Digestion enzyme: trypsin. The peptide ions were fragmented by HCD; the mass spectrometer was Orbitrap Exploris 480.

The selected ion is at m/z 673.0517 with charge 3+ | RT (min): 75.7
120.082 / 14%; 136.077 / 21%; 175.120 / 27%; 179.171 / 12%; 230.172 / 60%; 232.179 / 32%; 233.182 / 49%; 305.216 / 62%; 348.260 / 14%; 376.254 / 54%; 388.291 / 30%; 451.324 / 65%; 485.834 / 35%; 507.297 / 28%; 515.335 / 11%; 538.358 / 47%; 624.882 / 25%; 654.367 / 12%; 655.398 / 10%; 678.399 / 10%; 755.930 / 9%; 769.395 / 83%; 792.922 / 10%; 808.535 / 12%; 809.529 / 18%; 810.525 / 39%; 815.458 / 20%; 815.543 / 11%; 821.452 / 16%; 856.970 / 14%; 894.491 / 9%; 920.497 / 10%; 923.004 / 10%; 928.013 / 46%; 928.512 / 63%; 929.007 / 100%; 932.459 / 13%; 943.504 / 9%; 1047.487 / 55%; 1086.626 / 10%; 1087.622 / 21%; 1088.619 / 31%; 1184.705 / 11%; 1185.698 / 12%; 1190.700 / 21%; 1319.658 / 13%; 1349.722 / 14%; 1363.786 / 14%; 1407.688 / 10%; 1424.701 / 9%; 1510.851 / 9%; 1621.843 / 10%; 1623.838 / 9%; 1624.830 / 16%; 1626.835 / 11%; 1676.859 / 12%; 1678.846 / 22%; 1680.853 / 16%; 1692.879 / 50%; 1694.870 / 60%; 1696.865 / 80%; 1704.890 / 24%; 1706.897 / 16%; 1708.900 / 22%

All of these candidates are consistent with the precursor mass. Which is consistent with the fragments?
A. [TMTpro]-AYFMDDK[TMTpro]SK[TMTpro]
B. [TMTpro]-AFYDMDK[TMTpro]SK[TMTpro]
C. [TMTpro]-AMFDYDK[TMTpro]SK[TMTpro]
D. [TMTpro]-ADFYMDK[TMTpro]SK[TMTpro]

C.

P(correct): 99%
Peaks accounted for:
451.324 → y1+
538.358 → y2+
485.834 → y3++
624.882 → y5++
1363.786 → y6+
1510.851 → y7+
755.930 → y7++
821.452 → y8++
376.254 → b1+
507.297 → b2+
654.367 → b3+
769.395 → b4+
932.459 → b5+
1047.487 → b6+
348.260 → a1+
120.082 → imm. F
136.077 → imm. Y
305.216 → intact tag